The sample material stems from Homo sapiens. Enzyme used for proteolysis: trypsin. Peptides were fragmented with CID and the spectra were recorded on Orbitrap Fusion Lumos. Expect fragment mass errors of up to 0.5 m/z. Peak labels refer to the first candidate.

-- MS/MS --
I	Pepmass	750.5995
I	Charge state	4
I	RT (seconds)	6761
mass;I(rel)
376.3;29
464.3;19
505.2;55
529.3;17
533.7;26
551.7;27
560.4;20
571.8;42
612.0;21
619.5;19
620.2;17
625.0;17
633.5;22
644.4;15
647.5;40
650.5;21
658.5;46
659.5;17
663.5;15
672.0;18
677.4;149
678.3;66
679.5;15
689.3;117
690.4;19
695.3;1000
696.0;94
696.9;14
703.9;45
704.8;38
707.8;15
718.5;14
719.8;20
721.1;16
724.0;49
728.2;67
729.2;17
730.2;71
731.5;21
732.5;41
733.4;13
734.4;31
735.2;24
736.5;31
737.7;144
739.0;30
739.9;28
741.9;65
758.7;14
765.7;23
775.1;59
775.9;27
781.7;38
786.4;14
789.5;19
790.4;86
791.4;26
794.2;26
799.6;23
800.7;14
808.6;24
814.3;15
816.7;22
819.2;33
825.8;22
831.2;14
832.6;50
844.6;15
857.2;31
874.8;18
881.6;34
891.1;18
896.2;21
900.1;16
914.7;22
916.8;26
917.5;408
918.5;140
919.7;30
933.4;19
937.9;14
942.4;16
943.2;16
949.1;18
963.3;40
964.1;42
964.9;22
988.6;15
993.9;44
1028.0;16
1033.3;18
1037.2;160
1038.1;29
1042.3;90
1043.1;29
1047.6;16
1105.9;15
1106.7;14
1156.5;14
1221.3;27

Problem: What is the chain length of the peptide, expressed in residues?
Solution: Length: 25 residues.

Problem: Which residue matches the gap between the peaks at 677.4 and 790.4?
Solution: Gap 113.0: leucine or isoleucine (L/I), residue mass 113.1.

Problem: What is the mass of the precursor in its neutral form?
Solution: Evaluating 4 × (m/z − 1.00728) gives 2998.369 Da.

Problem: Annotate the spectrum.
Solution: 677.4 [y6+] | 790.4 [y7+] | 1042.3 [y18++] | 695.3 [y18+++] | 658.5 [b4+] | 917.5 [b7+] | 1037.2 [b17++] | 737.7 [b18+++] | 659.5 [b4+ isotope] | 678.3 [y6+ isotope] | 791.4 [y7+ isotope] | 918.5 [b7+ isotope]

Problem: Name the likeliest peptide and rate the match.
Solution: (tmt)-EGIESGDPGTDDGRFYFHLGDAMQR
Reliability: 0.99
Could also be: -

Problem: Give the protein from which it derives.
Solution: Aspartyl/asparaginyl beta-hydroxylase (ASPH, Q12797), residues 513 to 537.

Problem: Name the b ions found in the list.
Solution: b4, b7, b17 and b18.